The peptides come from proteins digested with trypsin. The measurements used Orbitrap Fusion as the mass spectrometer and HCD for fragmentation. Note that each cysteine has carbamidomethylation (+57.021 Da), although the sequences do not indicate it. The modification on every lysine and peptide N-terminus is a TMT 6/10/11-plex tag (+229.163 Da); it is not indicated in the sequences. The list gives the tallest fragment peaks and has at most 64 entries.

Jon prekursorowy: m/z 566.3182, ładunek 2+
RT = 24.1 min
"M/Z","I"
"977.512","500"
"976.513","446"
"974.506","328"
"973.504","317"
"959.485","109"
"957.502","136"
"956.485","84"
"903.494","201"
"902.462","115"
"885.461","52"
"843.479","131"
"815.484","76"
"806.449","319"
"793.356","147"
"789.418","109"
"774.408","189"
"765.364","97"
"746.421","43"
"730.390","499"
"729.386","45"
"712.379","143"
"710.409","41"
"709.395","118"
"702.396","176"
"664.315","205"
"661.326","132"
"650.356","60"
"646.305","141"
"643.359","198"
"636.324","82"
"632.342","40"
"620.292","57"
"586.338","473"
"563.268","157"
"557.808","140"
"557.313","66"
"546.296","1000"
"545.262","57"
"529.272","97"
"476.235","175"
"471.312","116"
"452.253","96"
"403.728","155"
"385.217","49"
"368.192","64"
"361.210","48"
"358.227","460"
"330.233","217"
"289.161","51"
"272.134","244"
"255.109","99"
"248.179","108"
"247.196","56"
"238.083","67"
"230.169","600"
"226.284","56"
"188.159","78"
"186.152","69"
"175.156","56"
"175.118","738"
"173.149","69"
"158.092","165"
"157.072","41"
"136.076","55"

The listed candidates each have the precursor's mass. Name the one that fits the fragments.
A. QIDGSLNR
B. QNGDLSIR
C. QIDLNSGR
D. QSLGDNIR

Selected: A, QIDGSLNR.

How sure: 0.99
Peak labels: y1 (175.118), y2 (289.161), y5 (546.296), y6 (661.326), y7 (774.408), b1 (358.227), b2 (471.312), b3 (586.338), b4 (643.359), b5 (730.390), b6 (843.479), y1-NH3 (158.092), y2-NH3 (272.134), y3-NH3 (385.217), y5-NH3 (529.272), b5-H2O (712.379), a1 (330.233), a5 (702.396), a6 (815.484), p-H2O²⁺ (557.313), p-NH3²⁺ (557.808), intact tag (230.169)